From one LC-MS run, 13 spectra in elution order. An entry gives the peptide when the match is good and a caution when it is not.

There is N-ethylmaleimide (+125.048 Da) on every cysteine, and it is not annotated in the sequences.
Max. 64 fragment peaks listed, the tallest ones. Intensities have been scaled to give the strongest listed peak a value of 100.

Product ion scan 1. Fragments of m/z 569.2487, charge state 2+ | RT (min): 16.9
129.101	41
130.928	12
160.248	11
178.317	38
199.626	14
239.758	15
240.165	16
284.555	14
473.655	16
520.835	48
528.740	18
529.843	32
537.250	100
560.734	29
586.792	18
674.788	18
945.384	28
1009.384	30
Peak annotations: 1009.384: y8 | 129.101: y1-H2O | 537.250: precursor-CH4SO++ | 560.734: precursor-NH3++
Rank 1: KGEDVSCM(+15.99)K
Certainty: weak, 60%
Not ruled out: none close

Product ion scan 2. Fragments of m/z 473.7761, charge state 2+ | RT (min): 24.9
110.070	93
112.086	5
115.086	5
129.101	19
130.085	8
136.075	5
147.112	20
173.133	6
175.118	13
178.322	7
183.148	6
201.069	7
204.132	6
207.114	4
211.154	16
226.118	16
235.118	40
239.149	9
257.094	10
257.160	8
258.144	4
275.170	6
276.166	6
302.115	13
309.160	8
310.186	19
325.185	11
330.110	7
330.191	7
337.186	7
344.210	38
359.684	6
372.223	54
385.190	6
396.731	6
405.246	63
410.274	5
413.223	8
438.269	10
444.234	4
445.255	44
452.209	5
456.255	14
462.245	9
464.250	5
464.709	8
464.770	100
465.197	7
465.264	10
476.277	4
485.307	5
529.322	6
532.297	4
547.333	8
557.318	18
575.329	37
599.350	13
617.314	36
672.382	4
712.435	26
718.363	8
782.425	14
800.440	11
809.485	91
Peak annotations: 147.112: y1 +K | 275.170: y2 +Q | 372.223: y3 +P | 485.307: y4 +I | 599.350: y5 +N | 712.435: y6 +L | 809.485: y7 +P | 405.246: y7++ | 235.118: b2 +HP | 462.245: b4 +LN | 575.329: b5 +I | 672.382: b6 +P | 800.440: b7 +Q | 129.101: y1-H2O | 130.085: y1-NH3 | 257.160: y2-H2O | 258.144: y2-NH3 | 396.731: y7-NH3++ | 330.191: b3-H2O | 444.234: b4-H2O | 557.318: b5-H2O | 782.425: b7-H2O | 547.333: a5 | 464.770: precursor-H2O++ | 465.264: precursor-NH3++ | 226.118: PQ internal | 325.185: PLN internal | 438.269: PLNI internal | 110.070: H immonium
Rank 1: HPLNIPQK
Certainty: very strong, 99%
Not ruled out: none close
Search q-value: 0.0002

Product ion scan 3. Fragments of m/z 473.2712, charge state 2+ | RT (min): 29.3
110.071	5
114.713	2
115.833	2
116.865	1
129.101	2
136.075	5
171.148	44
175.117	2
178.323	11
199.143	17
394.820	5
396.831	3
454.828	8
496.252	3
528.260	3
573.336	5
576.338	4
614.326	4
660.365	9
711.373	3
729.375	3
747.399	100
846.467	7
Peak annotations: 175.117: y1 +R | 747.399: y7 | 846.467: y8 +V | 199.143: b2 +VV | 729.375: y7-H2O | 171.148: a2
Rank 1: VVDLGSLSR
Certainty: strong, 90%
Not ruled out: none close
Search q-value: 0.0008 | Species: Rhodotorula toruloides

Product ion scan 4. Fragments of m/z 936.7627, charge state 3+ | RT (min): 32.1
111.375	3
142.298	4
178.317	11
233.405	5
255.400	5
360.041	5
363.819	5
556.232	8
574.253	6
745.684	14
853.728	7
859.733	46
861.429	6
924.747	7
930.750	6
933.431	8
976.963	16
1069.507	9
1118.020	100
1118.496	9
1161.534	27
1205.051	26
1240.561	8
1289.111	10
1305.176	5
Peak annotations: 933.431: y18++ | 976.963: y19++ +S | 1069.507: y21++ +GQ | 1118.020: y22++ +P | 1161.534: y23++ +S | 1205.051: y24++ +S | 1240.561: y25++ +A | 1289.111: y26++ +P | 859.733: y26+++ | 574.253: b7 | 556.232: b7-H2O | 930.750: precursor-H2O+++
Rank 1: SGSPASSPGQSSSGSSIFDRPSASSHSTR
Certainty: strong, 90%
Not ruled out: none close
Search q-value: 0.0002

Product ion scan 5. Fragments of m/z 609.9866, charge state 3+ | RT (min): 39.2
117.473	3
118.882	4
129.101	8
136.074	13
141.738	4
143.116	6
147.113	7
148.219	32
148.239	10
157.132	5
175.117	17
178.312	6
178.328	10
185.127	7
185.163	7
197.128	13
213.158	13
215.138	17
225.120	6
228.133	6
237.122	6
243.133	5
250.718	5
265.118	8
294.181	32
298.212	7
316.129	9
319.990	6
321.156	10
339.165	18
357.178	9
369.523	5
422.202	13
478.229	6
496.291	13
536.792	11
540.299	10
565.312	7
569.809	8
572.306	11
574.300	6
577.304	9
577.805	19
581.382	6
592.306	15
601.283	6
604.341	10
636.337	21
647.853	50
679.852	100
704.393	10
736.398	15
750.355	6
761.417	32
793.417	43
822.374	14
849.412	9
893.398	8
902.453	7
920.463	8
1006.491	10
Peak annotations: 175.117: y1 +R | 536.792: y9++ | 572.306: y10++ +A | 636.337: y11++ +Q | 679.852: y12++ +S | 736.398: y13++ +I | 793.417: y14++ +N | 243.133: b2 +EL | 357.178: b3 +N | 604.341: y11-CH4SO++ | 647.853: y12-CH4SO++ | 704.393: y13-CH4SO++ | 761.417: y14-CH4SO++ | 225.120: b2-H2O | 339.165: b3-H2O | 215.138: a2
Rank 1: ELNISQANRPVNM(+15.99)VAR
Certainty: strong, 90%
Not ruled out: none close
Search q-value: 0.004

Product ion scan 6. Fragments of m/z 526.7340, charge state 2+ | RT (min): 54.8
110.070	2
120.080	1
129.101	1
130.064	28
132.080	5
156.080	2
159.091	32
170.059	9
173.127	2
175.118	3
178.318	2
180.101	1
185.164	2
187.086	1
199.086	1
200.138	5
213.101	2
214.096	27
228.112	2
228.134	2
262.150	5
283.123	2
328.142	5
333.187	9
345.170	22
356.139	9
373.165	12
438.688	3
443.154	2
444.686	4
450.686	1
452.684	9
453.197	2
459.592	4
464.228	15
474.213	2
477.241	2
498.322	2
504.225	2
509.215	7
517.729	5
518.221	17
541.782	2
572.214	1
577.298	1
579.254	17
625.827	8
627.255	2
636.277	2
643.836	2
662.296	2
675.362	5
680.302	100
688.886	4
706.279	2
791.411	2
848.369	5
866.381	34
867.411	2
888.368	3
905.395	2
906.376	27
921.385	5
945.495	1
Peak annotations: 175.118: y1 +R | 262.150: y2 +S | 333.187: y3 +A | 464.228: y4 +M | 579.254: y5 +D | 680.302: y6 +T | 866.381: y7 +W | 373.165: b2 +WW | 474.213: b3 +T | 662.296: y6-H2O | 848.369: y7-H2O | 345.170: a2 | 517.729: precursor-H2O++ | 518.221: precursor-NH3++ | 159.091: W immonium
Rank 1: WWTDMASR
Certainty: very strong, 99%
Not ruled out: none close
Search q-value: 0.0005

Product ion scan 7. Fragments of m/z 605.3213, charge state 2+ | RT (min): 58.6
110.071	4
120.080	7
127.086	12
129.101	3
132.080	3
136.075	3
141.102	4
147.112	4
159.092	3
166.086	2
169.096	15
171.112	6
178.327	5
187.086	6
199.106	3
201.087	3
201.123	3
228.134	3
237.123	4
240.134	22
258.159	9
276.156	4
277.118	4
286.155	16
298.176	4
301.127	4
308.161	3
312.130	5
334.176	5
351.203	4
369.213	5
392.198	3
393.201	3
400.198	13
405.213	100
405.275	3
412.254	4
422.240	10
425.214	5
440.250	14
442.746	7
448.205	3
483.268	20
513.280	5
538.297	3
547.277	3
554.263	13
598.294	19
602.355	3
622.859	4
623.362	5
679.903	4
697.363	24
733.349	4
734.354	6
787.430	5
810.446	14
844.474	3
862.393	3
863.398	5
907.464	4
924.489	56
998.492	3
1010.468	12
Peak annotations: 483.268: y5 | 598.294: y6 +D | 697.363: y7 +V | 810.446: y8 +L | 924.489: y9 +N | 286.155: b2 +VW | 400.198: b3 +N | 513.280: b4 +L | 907.464: y9-NH3 | 547.277: y10-NH3++ | 258.159: a2 | 159.092: W immonium
Rank 1: VWNLVDGPGPR
Certainty: very strong, 99%
Not ruled out: none close
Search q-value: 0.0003

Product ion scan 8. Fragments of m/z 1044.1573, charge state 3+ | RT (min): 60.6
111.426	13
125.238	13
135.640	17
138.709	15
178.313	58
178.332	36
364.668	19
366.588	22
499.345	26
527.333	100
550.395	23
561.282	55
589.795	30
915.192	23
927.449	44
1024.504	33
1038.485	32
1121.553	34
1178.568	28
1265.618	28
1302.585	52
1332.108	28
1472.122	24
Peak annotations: 927.449: y9 | 1024.504: y10 +P | 1121.553: y11 +P | 561.282: y11++ | 1178.568: y12 +G | 589.795: y12++ | 1265.618: y13 +S | 1302.585: y24++ | 527.333: b5 | 1038.485: precursor-NH3+++
Rank 1: RASVIPPYMMNDFSQQSGPPPPGGHYSGR
Certainty: weak, 60%
Not ruled out: none close

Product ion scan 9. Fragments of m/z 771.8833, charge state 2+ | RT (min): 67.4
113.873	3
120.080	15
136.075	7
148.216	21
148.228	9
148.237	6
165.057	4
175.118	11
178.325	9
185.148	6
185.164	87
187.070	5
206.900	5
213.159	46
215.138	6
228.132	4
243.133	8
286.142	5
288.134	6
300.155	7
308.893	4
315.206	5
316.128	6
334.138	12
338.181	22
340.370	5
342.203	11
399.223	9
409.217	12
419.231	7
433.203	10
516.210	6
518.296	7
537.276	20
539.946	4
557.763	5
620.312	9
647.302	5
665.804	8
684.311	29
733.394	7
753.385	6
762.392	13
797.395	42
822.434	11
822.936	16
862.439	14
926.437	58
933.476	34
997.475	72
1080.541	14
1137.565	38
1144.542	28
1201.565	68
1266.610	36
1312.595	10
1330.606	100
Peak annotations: 175.118: y1 +R | 338.181: y2 +Y | 409.217: y3 +A | 537.276: y4 +Q | 684.311: y5 +M(+15.99) | 797.395: y6 +L | 926.437: y7 +E | 997.475: y8 +A | 1144.542: y9 +F | 1201.565: y10 +G | 1330.606: y11 +E | 665.804: y11++ | 213.159: b2 +VI | 342.203: b3 +E | 399.223: b4 +G | 620.312: y5-CH4SO | 733.394: y6-CH4SO | 862.439: y7-CH4SO | 933.476: y8-CH4SO | 1080.541: y9-CH4SO | 1137.565: y10-CH4SO | 1266.610: y11-CH4SO | 1312.595: y11-H2O | 185.164: a2 | 187.070: EG internal | 215.138: IE-CO internal | 243.133: IE internal | 300.155: IEG internal | 316.128: EGF-H2O internal | 334.138: EGF internal | 120.080: F immonium | 136.075: Y immonium
Rank 1: VIEGFAELM(+15.99)QAYR
Certainty: very strong, 99%
Not ruled out: none close
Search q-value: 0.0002

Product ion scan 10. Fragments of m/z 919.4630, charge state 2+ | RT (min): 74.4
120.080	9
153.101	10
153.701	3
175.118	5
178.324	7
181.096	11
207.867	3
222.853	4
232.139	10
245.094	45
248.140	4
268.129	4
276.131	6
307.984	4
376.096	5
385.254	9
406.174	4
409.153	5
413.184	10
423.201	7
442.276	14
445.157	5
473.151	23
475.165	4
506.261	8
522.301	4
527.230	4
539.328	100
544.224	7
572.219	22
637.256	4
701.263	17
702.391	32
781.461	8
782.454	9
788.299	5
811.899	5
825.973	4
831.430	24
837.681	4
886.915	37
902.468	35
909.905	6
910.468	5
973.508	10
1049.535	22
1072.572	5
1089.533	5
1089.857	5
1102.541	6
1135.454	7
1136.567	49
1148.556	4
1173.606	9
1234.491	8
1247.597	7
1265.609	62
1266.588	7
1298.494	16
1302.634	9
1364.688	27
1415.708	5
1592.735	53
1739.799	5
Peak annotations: 973.508: y9 | 1102.541: y10 +E | 1173.606: y11 +A | 1302.634: y12 +E | 1415.708: y13 +I | 276.131: b2 +QF | 423.201: b3 +F | 406.174: b3-NH3 | 248.140: a2 | 910.468: precursor-H2O++ | 120.080: F immonium
Rank 1: QFFIEAEPTETVADLK
Certainty: strong, 90%
Not ruled out: none close
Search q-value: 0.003

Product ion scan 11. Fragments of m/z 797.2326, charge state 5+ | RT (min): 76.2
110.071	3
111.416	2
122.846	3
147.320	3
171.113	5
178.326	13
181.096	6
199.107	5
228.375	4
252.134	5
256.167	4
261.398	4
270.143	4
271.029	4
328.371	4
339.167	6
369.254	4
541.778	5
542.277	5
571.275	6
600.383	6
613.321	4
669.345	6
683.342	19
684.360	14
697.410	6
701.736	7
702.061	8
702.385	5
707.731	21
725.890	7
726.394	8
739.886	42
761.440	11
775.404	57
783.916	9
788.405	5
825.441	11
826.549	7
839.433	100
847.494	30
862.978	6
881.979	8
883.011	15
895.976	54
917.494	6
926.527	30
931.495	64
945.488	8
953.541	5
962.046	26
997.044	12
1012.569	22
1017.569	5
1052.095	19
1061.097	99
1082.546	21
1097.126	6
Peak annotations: 600.383: y5 | 826.549: y7 +LL | 847.494: y15++ | 883.011: y16++ +A | 926.527: y17++ +S | 962.046: y18++ +A | 1012.569: y19++ +T | 1061.097: y20++ +P | 707.731: y20+++ | 945.488: b9 | 1082.546: b10 +H | 541.778: b10++ | 683.342: b12++ +PW | 739.886: b13++ +L | 775.404: b14++ +A | 839.433: b15++ +Q | 895.976: b16++ +L | 931.495: b17++ +A | 1052.095: y20-H2O++ | 917.494: a9 | 171.113: PT-CO internal | 181.096: PT-H2O internal | 199.107: PT internal | 252.134: APT-H2O internal | 256.167: ALA internal | 270.143: APT internal | 110.071: H immonium | 542.277: b10++ iso1
Rank 1: RMTATEALAHPWLAQLAPTASATAQAQRPDLLPSLRK
Certainty: strong, 90%
Not ruled out: none close
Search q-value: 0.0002

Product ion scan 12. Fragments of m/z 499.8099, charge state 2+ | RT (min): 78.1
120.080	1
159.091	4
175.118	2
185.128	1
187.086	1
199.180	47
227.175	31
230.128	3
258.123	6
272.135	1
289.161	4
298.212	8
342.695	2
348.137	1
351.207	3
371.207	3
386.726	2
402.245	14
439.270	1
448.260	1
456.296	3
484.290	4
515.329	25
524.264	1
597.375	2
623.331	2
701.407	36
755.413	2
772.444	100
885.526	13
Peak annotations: 175.118: y1 +R | 289.161: y2 +N | 402.245: y3 +L | 515.329: y4 +L | 701.407: y5 +W | 351.207: y5++ | 772.444: y6 +A | 386.726: y6++ | 885.526: y7 +L | 227.175: b2 +LL | 298.212: b3 +A | 484.290: b4 +W | 597.375: b5 +L | 272.135: y2-NH3 | 342.695: y5-NH3++ | 755.413: y6-NH3 | 199.180: a2 | 456.296: a4 | 185.128: LA internal | 230.128: AW-CO internal | 258.123: AW internal | 371.207: LAW internal | 159.091: W immonium
Rank 1: LLAWLLNR
Certainty: very strong, 99%
Not ruled out: none close
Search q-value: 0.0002

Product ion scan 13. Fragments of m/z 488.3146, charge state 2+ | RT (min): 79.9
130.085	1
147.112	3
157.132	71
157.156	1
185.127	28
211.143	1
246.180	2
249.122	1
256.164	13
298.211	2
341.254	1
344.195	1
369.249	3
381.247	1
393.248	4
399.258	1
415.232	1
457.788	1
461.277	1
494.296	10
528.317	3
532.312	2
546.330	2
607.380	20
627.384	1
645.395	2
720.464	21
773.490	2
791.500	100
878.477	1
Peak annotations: 147.112: y1 +K | 246.180: y2 +V | 393.248: y3 +F | 494.296: y4 +T | 607.380: y5 +L | 720.464: y6 +L | 791.500: y7 +A | 185.127: b2 +AI | 256.164: b3 +A | 369.249: b4 +L | 130.085: y1-NH3 | 773.490: y7-H2O | 157.132: a2 | 341.254: a4 | 249.122: TF internal | 298.211: IAL internal | 399.258: ALLT internal | 461.277: LTFV internal
Rank 1: AIALLTFVK
Certainty: very strong, 99%
Not ruled out: none close
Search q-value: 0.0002

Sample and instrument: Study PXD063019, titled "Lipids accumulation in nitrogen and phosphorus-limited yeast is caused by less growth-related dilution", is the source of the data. Species in the dataset: Yarrowia lipolytica and Rhodotorula toruloides. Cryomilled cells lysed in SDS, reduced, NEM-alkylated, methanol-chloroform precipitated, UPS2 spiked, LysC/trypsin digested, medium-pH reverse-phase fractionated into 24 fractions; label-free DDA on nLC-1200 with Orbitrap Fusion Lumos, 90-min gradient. The protein sample was treated with trypsin for digestion. The peptide ions were fragmented by HCD.